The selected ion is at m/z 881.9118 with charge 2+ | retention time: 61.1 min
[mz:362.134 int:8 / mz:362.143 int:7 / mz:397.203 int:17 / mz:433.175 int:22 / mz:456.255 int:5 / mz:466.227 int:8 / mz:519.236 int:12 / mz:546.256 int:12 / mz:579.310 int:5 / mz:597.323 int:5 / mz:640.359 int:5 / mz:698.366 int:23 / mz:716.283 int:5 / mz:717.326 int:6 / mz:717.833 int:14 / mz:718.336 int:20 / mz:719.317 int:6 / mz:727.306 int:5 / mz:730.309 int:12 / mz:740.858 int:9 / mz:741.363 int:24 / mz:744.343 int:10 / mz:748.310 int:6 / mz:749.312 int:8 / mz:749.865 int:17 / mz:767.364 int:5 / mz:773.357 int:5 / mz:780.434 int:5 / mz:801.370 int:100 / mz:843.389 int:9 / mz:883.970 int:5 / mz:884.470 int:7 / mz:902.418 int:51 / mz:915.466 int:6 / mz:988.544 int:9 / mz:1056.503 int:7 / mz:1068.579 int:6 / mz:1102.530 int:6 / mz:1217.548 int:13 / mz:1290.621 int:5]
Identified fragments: {"362.134": "b3", "397.203": "PALD internal", "433.175": "b4", "519.236": "y4", "546.256": "b5", "597.323": "PALDSL internal", "730.309": "b7-H2O", "740.858": "y14-H2O(2+)", "741.363": "y14-NH3(2+)", "748.310": "b7", "749.865": "y14(2+)", "801.370": "y7", "843.389": "b8-H2O", "902.418": "y8", "1102.530": "y10", "1217.548": "y11"}
Assignment: C[Trioxidation]IPALDSLTPANEDQK
Estimated probability: 85%
Competing matches: none close
Elemental formula: C72H119N19O30S
Error: -0.0 ppm
Intensity explained: 64%
Protein: 60 kDa heat shock protein, mitochondrial (HSPD1, P10809)
Precursor neutral mass: 1761.809 Da
Stretches of unproven order: C1-I2, P10-N12, E13-K16

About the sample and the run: The sample originates from Homo sapiens. Conditions of this sample: material: esophagogastric junction tissue. Digestion was done with trypsin. Tandem mass spectra were obtained on autoflex.